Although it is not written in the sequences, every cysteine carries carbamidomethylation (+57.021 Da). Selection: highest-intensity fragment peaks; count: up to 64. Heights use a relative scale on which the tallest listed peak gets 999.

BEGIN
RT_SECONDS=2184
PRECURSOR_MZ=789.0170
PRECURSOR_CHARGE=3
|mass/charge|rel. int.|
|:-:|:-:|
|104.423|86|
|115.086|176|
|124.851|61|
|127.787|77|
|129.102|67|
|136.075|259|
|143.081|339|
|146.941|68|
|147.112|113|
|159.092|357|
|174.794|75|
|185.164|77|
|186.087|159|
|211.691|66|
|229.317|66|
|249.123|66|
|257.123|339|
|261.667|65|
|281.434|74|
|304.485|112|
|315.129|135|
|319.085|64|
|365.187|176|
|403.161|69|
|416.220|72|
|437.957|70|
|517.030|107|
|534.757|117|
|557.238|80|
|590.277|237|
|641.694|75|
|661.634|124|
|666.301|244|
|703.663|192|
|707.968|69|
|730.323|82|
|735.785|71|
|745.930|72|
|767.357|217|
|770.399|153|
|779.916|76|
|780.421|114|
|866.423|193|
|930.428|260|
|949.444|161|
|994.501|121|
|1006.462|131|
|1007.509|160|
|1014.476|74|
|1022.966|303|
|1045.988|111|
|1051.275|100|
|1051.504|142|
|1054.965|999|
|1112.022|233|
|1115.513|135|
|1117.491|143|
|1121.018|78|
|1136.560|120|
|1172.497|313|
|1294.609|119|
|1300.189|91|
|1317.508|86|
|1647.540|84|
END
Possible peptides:
- AANPNGRYYWGGQYTWDM(+15.99)AK: 90%
PTMs: oxidation on M18
Chemical formula: C107H145N29O31S
Calculated mass: 2364.0382 Da
Precursor error: -3.8 ppm
Intensity explained: 37%
Cleavages seen: 5 of 19
Source protein: Fibrinogen beta chain (FGB, P02675)
Position in protein: 439-458
Neutral mass: 2364.029 Da
Order not shown by the fragments: P4-W10, G11-D17, M18-A19
Interpreted peaks: 115.086: a2 | 129.102: y1-H2O | 136.075: imm(Y) | 143.081: b2 | 147.112: y1 | 159.092: imm(W) | 257.123: b3 | 365.187: y3 | 403.161: int(TWD) | 1022.966: y17-CH4SO++ | 1054.965: y17++ | 1172.497: y10

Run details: Taxonomy: Homo sapiens. Fragmentation by HCD.